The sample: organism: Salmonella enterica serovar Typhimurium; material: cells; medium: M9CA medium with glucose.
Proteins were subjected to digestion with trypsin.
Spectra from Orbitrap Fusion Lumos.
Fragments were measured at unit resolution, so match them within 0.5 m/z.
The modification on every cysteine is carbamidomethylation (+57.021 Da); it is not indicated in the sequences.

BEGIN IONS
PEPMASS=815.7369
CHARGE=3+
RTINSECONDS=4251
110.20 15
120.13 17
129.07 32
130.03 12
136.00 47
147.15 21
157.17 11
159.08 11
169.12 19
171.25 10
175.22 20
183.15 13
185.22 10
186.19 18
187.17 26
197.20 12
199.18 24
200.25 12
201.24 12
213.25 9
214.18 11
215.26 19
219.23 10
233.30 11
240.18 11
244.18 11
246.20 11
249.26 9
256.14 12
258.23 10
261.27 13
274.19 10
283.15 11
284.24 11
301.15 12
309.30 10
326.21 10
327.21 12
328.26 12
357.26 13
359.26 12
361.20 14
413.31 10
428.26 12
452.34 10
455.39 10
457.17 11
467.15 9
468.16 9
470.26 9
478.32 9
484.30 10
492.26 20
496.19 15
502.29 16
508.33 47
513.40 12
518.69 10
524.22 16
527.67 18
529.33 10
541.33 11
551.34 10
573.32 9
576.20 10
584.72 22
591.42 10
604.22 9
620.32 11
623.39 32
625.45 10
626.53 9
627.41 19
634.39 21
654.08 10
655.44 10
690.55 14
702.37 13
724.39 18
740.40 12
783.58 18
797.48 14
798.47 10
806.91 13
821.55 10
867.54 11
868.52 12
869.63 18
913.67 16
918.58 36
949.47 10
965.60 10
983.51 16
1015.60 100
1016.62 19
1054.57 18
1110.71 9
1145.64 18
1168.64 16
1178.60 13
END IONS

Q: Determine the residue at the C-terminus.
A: Lysine [K].

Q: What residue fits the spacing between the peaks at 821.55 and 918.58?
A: The residue matching the gap of 97.03 is proline (P), residue mass 97.05.

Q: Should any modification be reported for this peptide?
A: Modifications to report: none.

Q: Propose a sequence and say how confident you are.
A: SLGHEVTGSDANVYPPMSTLLEK [0.99]

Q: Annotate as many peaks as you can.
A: [(110.20, "imm H"), (129.07, "y1-18"), (136.00, "imm Y"), (147.15, "y1"), (183.15, "b2-18"), (201.24, "b2"), (240.18, "b3-18"), (258.23, "b3"), (492.26, "b10^2"), (502.29, "y4"), (508.33, "y9^2"), (524.22, "b5"), (584.72, "b12^2"), (623.39, "b6"), (634.39, "b13^2"), (690.55, "y6"), (724.39, "b7"), (821.55, "y7"), (868.52, "b9"), (918.58, "y8"), (983.51, "b10"), (1015.60, "y9"), (1016.62, "y9 iso1"), (1054.57, "b11"), (1168.64, "b12"), (1178.60, "y10")]

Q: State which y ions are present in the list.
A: y1, y4, y6, y7, y8, y9 and y10.

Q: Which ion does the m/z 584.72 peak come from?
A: The ion b12^2 accounts for m/z 584.72: the first 12 residues (SLGHEVTGSDAN), charge 2+.